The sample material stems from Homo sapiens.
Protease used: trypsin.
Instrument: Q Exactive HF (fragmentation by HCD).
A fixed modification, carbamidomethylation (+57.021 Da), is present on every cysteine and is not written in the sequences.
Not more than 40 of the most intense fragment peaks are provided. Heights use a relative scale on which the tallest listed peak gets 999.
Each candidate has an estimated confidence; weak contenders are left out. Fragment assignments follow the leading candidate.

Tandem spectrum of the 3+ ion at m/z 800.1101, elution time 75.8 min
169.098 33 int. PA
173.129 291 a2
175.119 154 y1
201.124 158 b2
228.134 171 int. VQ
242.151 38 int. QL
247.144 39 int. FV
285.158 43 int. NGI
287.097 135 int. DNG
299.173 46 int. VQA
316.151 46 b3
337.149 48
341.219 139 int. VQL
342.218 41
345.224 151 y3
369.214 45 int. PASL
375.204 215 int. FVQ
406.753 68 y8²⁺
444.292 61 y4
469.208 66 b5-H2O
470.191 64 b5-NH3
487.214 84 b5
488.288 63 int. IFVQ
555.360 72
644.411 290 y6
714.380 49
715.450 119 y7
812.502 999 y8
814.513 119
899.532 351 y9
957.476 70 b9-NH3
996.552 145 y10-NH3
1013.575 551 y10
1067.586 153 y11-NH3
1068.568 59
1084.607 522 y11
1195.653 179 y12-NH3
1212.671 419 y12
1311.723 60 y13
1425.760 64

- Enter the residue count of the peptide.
  23 residues in total.

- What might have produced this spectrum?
  1) SIDNGIFVQLVQANSPASLVGLR - 0.99